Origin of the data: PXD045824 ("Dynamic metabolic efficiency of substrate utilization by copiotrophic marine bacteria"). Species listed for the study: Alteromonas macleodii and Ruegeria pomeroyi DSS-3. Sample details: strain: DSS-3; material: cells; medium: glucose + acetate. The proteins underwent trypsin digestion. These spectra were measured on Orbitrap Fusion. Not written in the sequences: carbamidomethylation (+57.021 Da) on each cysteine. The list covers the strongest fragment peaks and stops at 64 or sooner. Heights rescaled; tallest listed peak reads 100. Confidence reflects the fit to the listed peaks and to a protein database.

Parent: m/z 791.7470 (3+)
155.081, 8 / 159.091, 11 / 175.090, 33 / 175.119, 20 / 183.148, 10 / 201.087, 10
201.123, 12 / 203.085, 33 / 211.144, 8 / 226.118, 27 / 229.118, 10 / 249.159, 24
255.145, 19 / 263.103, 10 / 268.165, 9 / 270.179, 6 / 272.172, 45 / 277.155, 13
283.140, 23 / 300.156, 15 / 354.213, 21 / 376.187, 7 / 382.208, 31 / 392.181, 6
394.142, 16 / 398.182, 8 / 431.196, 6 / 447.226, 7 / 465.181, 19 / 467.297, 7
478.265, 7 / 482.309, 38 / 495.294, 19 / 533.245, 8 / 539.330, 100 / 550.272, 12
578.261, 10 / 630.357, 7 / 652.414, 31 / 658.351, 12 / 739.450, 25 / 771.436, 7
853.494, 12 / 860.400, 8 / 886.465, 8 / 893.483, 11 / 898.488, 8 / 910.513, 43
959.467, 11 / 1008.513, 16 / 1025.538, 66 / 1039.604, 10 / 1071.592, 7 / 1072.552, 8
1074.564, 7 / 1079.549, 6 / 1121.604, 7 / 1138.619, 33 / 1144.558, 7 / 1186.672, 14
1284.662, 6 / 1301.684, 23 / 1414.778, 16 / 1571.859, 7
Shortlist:
1. AMFDLPQGVLYLDGNSLGPLPR: confident
PTMs: none
Elemental formula: C108H169N27O31S
Monoisotopic mass: 2372.2199 Da
Mass error: -0.3 ppm
Bonds covered: 16 of 21
From protein: Kynureninase (kynU, Q5LPM4)
Location: 13-34
Organism: Ruegeria pomeroyi
Precursor neutral mass: 2372.219 Da
Labelled peaks: 155.08 internal GP; 175.09 a2+; 175.12 y1+; 183.15 internal LP-CO; 201.12 internal SL; 203.09 b2+; 211.14 internal LP; 226.12 internal PQ; 229.12 internal DL; 249.16 internal LY-CO; 255.15 y2-NH3+; 263.10 internal FD; 268.17 internal LGP; 270.18 internal GVL; 272.17 y2+; 277.16 internal LY; 283.14 internal PQG; 376.19 internal FDL; 382.21 internal PQGV; 392.18 internal YLD; 394.14 internal MFD; 465.18 b4+; 482.31 y4+; 495.29 internal PQGVL; 539.33 y5+; 550.27 a5+; 578.26 b5+; 652.41 y6+; 658.35 internal PQGVLY; 739.45 y7+; 853.49 y8+; 860.40 b8+; 893.48 y9-NH3+; 898.49 y17++; 910.51 y9+; 959.47 b9+; 1008.51 y10-NH3+; 1025.54 y10+; 1072.55 b10+; 1121.60 y11-NH3+; 1138.62 y11+; 1284.66 y12-NH3+; 1301.68 y12+; 1414.78 y13+